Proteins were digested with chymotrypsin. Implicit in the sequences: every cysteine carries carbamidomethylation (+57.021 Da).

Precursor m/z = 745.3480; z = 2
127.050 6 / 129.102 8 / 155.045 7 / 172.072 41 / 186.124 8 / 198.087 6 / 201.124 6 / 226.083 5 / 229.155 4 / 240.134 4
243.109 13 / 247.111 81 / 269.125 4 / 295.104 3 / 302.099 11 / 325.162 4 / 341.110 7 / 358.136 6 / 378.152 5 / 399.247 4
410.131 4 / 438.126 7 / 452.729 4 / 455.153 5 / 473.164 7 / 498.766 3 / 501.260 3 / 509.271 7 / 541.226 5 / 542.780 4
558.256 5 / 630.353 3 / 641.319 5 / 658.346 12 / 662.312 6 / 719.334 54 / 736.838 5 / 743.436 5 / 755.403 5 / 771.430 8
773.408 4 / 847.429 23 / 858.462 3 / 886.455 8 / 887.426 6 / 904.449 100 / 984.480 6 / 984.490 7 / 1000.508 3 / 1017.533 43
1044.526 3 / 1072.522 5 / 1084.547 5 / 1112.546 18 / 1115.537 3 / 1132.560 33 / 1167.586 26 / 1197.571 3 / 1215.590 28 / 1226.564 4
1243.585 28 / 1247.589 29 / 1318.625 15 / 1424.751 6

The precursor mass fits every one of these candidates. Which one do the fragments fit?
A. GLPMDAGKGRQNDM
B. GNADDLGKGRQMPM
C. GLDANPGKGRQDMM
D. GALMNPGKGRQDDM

B, i.e. GNADDLGKGRQMPM.

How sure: 99%
Fragment annotation: 155.05 -> b2-NH3; 172.07 -> b2; 186.12 -> internal-GK; 226.08 -> b3-NH3; 243.11 -> b3; 247.11 -> y2; 302.10 -> internal-ADD; 341.11 -> b4-NH3; 358.14 -> b4; 378.15 -> y3; 399.25 -> internal-GKGR; 452.73 -> y8²⁺; 455.15 -> b5-H2O; 473.16 -> b5; 509.27 -> y9²⁺; 662.31 -> y5; 719.33 -> y6; 736.84 -> parent-NH3²⁺; 847.43 -> y7; 887.43 -> y8-NH3; 904.45 -> y8; 984.49 -> b10; 1000.51 -> y9-NH3; 1017.53 -> y9; 1084.55 -> a11; 1112.55 -> b11; 1115.54 -> y10-NH3; 1132.56 -> y10; 1215.59 -> a12; 1226.56 -> b12-NH3; 1243.59 -> b12; 1247.59 -> y11; 1318.63 -> y12